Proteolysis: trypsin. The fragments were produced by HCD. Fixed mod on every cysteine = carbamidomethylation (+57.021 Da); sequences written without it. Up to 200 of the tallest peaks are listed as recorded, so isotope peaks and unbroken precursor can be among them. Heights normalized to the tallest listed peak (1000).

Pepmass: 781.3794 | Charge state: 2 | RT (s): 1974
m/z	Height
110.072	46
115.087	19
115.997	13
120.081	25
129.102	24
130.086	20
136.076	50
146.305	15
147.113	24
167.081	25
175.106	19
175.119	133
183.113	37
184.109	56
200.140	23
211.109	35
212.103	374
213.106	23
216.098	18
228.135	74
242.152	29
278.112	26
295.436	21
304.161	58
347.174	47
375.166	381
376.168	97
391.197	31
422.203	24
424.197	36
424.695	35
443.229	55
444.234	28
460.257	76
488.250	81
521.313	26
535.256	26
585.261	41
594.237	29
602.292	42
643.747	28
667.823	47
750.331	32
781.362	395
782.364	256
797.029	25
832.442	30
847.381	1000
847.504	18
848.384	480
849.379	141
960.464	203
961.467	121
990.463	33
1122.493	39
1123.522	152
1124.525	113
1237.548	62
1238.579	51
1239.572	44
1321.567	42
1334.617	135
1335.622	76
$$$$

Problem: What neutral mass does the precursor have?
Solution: Computed: 1560.744 Da. Method: (m/z − 1.00728) × 2.

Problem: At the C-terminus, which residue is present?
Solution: That is arginine (R).

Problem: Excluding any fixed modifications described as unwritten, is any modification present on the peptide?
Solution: Modifications to report: none.

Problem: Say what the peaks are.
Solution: 175.119 y1 +R, 304.161 y2 +E, 750.331 y6, 847.381 y7 +P, 424.197 y7++, 960.464 y8 +L, 1123.522 y9 +Y, 1237.548 y10 +N, 1334.617 y11 +P, 667.823 y11++, 228.135 b2 +IN, 602.292 b5 +PNY, 211.109 b2-NH3, 422.203 b4-NH3, 585.261 b5-NH3, 200.140 a2, 184.109 int. NP-CO, 212.103 int. NP, 278.112 int. NY, 375.166 int. PNY, 391.197 int. NYL, 488.250 int. PNYL, 136.076 immonium Y, 213.106 int. NP 13C, 376.168 int. PNY 13C, 424.695 y7++ 13C, 848.384 y7 13C, 961.467 y8 13C, 1124.525 y9 13C, 1335.622 y11 13C

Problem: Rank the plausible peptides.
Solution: INPNYLPSETEER
Confidence: almost certain, 99%